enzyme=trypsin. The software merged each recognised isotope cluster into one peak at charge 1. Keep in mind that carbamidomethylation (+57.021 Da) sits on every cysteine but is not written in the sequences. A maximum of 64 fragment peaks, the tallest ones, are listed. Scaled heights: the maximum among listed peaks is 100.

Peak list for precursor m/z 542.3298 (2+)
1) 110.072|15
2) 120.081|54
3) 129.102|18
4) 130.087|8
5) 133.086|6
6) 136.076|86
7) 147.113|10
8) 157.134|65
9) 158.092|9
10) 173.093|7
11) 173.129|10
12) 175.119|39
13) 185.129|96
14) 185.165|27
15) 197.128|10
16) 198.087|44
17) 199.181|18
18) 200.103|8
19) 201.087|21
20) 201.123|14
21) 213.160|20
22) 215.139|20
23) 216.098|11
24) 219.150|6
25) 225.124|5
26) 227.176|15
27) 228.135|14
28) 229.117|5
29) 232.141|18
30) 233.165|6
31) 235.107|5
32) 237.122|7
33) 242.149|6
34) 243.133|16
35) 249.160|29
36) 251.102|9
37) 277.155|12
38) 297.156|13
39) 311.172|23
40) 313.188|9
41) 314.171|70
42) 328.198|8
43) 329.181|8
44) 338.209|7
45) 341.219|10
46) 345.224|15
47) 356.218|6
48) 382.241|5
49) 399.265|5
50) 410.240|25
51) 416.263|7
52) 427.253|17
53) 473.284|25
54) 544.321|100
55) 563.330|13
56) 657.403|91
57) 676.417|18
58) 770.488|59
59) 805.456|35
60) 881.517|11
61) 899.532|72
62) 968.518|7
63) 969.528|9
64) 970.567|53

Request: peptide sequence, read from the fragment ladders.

The precursor at m/z 542.3298, charge 2+, has a neutral mass of 1082.645 Da.

y series | from C-terminus | start H2O + H+ (19.018):
y1 175.119: +156.101 = R
y2 232.141: +57.022 = G
y3 345.224: +113.083 = L/I
y4 473.284: +128.060 = Q
y5 544.321: +71.037 = A
y6 657.403: +113.082 = L/I
y7 770.488: +113.085 = L/I
y8 899.532: +129.044 = E
y9 970.567: +71.035 = A
The gap from the last y ion to the whole peptide (MH+) is 113.09, which corresponds to L/I

From the N-terminus, the b series, with one proton (1.007) as its origin:
b2 185.129: +184.122 = a gap that fits A + L/I (order open)
b3 314.171: +129.042 = E
b4 427.253: +113.082 = L/I

The matched peptide is IAELLAQLGR, calculated mass 1082.645 Da. Note that the steps do not separate L from I.

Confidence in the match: 99%
Identified fragments: y5 544.321, b2 185.129, y6 657.403, y8 899.532, b3 314.171, a2 157.134, y7 770.488, y9 970.567, y1 175.119, y4 473.284, int(AE) 201.087, int(EL-CO) 215.139, int(LL-CO) 199.181, y2 232.141, b4 427.253, int(EL) 243.133, y3 345.224, int(LL) 227.176, y8-H2O 881.517, int(LAQ) 313.188, y1-NH3 158.092, y3-NH3 328.198, int(AQ) 200.103, int(ELL-H2O) 338.209, int(AE-CO) 173.093, int(ELL) 356.218, int(QL) 242.149, int(EL-H2O) 225.124